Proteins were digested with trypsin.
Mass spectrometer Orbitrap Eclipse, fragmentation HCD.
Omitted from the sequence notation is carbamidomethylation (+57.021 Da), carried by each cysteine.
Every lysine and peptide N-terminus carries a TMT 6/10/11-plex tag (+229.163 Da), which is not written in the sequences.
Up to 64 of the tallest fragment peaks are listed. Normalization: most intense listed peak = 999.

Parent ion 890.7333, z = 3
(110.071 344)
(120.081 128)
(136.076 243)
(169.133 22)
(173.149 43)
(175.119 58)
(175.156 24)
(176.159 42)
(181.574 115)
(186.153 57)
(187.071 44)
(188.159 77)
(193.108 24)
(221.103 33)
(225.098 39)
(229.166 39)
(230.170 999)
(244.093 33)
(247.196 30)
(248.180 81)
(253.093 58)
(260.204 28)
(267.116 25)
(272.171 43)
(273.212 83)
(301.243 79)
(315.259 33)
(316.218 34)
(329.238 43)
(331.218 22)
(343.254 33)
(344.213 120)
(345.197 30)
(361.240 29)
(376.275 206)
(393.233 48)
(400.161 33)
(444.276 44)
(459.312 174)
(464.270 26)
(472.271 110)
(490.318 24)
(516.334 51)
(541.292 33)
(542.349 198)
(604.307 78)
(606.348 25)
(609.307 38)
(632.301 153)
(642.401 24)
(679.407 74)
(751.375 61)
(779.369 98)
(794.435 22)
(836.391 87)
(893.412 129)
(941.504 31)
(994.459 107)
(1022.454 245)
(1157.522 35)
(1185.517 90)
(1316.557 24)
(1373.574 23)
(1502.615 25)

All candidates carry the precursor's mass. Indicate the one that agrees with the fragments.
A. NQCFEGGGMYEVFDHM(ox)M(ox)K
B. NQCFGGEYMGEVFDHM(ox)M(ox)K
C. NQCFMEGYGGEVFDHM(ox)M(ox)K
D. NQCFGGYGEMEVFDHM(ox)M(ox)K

B, peptide NQCFGGEYMGEVFDHM(ox)M(ox)K. Matching the b and y ions to the spectrum gives 8 for A, 12 for B, 8 for C and 9 for D.

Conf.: almost certain, 98%
Explained peaks:
* 110.071 = H immonium
* 120.081 = F immonium
* 136.076 = Y immonium
* 187.071 = internal GE
* 225.098 = internal DH-CO
* 230.170 = intact tag
* 244.093 = internal GGE
* 253.093 = internal DH
* 316.218 = a1
* 344.213 = b1
* 376.275 = y1
* 400.161 = internal FDH
* 444.276 = a2
* 459.312 = y2-CH4SO
* 472.271 = b2
* 604.307 = a3
* 606.348 = y3-CH4SO
* 632.301 = b3
* 751.375 = a4
* 779.369 = b4
* 836.391 = b5
* 893.412 = b6
* 994.459 = a7
* 1022.454 = b7
* 1157.522 = a8
* 1185.517 = b8
* 1316.557 = b9
* 1373.574 = b10
* 1502.615 = b11